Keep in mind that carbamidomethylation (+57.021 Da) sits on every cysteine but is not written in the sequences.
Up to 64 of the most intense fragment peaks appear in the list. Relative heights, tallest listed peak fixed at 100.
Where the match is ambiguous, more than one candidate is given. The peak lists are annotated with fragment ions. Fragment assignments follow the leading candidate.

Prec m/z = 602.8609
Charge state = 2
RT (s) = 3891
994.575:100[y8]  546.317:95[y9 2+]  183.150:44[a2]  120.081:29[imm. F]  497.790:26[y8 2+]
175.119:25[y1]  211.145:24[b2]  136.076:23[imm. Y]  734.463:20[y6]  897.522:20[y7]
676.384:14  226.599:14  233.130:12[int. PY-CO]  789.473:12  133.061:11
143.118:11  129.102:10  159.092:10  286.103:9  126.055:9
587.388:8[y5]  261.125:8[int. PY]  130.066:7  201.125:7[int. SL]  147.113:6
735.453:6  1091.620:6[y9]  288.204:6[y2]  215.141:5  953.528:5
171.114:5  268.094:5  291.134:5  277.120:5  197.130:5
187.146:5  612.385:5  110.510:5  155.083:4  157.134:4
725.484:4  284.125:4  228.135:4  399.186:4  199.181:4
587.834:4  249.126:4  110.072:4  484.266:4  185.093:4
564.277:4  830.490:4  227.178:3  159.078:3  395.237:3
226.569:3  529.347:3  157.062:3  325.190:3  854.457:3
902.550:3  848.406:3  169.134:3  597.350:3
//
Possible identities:
1. IPPYFSLVIR (prob. 0.99)
Molecular formula: C60H93N13O13 | Calculated monoisotopic mass: 1203.7016 Da | Intensity explained: 63% | Backbone bonds with an ion: 7 of 9 | Residues whose order the peaks leave open: S6-V8

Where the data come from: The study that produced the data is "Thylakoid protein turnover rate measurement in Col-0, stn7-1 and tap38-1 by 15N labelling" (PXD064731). Sampled organism(s): Arabidopsis thaliana. Digestion: trypsin. Instrument: Orbitrap Exploris 240 (fragmentation by HCD).